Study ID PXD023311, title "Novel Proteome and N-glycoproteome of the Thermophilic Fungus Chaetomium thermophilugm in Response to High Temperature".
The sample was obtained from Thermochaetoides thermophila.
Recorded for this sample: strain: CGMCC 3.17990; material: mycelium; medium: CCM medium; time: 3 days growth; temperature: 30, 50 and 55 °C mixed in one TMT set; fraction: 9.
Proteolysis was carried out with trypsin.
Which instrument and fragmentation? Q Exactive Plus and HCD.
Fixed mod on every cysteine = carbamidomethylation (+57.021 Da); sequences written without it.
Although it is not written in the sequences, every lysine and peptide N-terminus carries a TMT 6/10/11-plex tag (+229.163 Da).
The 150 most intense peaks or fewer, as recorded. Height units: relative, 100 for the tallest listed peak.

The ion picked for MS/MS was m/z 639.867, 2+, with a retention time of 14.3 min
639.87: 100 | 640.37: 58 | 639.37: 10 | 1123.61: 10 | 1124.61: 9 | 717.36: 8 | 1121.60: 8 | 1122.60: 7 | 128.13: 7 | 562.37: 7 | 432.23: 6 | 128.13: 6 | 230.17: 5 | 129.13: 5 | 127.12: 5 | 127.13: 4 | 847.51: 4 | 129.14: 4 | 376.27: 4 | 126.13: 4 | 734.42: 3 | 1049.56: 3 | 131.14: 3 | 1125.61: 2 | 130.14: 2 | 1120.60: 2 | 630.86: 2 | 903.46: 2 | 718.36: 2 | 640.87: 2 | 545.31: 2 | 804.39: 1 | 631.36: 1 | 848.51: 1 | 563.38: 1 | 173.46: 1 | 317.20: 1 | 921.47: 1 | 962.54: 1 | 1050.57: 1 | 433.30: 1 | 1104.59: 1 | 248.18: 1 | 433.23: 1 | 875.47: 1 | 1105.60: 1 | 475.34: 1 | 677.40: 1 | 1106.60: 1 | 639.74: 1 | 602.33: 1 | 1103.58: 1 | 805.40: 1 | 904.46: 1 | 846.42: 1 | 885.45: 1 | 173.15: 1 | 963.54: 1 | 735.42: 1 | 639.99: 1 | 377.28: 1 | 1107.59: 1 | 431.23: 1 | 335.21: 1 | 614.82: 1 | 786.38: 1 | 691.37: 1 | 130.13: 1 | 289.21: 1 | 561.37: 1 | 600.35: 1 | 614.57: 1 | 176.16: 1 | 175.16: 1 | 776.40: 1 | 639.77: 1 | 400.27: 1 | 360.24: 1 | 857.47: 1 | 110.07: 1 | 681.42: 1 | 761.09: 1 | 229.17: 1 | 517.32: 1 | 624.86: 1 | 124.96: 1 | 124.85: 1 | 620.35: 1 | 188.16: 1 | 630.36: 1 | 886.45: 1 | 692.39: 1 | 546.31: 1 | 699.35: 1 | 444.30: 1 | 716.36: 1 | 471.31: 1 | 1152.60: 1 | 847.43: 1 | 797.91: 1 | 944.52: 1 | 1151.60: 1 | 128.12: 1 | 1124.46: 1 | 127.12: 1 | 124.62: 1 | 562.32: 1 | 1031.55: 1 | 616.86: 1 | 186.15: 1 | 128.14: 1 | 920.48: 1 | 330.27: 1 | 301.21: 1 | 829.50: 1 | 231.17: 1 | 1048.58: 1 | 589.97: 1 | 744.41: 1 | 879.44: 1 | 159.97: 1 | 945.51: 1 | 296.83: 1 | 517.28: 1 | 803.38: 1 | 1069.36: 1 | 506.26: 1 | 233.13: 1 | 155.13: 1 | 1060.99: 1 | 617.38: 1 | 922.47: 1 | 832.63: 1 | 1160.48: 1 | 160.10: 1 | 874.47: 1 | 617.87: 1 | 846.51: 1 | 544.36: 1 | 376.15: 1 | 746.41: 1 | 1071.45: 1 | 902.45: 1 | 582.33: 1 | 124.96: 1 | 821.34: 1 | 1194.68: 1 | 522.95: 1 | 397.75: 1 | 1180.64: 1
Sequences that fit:
1. SDLGDSVK	confident, 99%
Modifications: only the fixed ones
Formula: C49[13C]8H97N11[15N]2O19
Theoretical neutral mass: 1277.7233 Da
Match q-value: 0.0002
Protein: MICOS complex subunit MIC60 (CTHT_0073820, G0SHY5)
Protein positions: 178-185
Stretches of unproven order: none
Fragment assignments: [(376.27, "y1"), (475.34, "y2"), (562.37, "y3"), (677.40, "y4"), (734.42, "y5"), (847.51, "y6"), (962.54, "y7"), (317.20, "b1"), (432.23, "b2"), (545.31, "b3"), (602.33, "b4"), (717.36, "b5"), (804.39, "b6"), (903.46, "b7"), (544.36, "y3-H2O"), (829.50, "y6-H2O"), (944.52, "y7-H2O"), (945.51, "y7-NH3"), (699.35, "b5-H2O"), (786.38, "b6-H2O"), (885.45, "b7-H2O"), (289.21, "a1"), (517.32, "a3"), (776.40, "a6"), (875.47, "a7"), (630.86, "prec-H2O++"), (639.87, "prec++"), (230.17, "intact tag"), (126.13, "reporter ion"), (127.12, "reporter ion"), (127.12, "reporter ion"), (127.13, "reporter ion"), (128.12, "reporter ion"), (128.13, "reporter ion"), (128.13, "reporter ion"), (128.14, "reporter ion"), (129.13, "reporter ion"), (129.14, "reporter ion"), (130.13, "reporter ion"), (130.14, "reporter ion"), (131.14, "reporter ion"), (231.17, "intact tag isotope"), (377.28, "y1 isotope"), (433.23, "b2 isotope"), (546.31, "b3 isotope"), (563.38, "y3 isotope"), (631.36, "prec-H2O++ isotope"), (640.37, "prec++ isotope"), (640.87, "prec++ 2nd isotope"), (718.36, "b5 isotope"), (735.42, "y5 isotope"), (805.40, "b6 isotope"), (848.51, "y6 isotope"), (886.45, "b7-H2O isotope"), (904.46, "b7 isotope"), (963.54, "y7 isotope")]